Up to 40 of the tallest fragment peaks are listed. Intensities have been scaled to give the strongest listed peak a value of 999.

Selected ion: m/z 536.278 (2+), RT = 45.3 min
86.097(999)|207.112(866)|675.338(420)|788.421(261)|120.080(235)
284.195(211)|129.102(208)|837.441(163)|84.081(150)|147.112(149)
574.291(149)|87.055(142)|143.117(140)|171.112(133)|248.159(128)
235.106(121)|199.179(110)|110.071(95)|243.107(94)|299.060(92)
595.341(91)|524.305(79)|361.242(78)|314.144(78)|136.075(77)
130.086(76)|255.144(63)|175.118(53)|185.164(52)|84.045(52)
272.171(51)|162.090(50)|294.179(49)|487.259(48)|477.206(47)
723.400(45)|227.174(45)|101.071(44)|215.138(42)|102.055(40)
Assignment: SFNQAYLTK
Reliability: near certain, 99%
Other possibilities: nothing close
Elemental formula: C49H74N12O15; Calculated mass: 1070.5397 Da; Protein's organism: Sparus aurata
Fragment annotation:
- L/I immonium, 86.097
- a(2), 207.112
- F immonium, 120.080
- y(1)-18, 129.102
- y(7), 837.441
- K-17 immonium, 84.081
- y(1), 147.112
- N immonium, 87.055
- y(2), 248.159
- b(2), 235.106
- int NQ, 243.107
- y(5), 595.341
- y(4), 524.305
- y(3), 361.242
- int NQA, 314.144
- Y immonium, 136.075
- y(1)-17, 130.086
- Q-17 immonium, 84.045
- b(4), 477.206
- y(6), 723.400
- Q immonium, 101.071
- int LT, 215.138
Further peaks fit a co-eluting peptide: GLIITSSQPR (2+), giving b(2) 171.112, y(1) 175.118, y(2) 272.171, b(3) 284.195, y(4) 487.259, y(5) 574.291, y(6) 675.338, y(7) 788.421

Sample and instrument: Sampled organism(s): Sparus aurata. Experimental condition: material: skin mucus; treatment: hypoxia. The protease used was trypsin. Spectrometer: Q Exactive.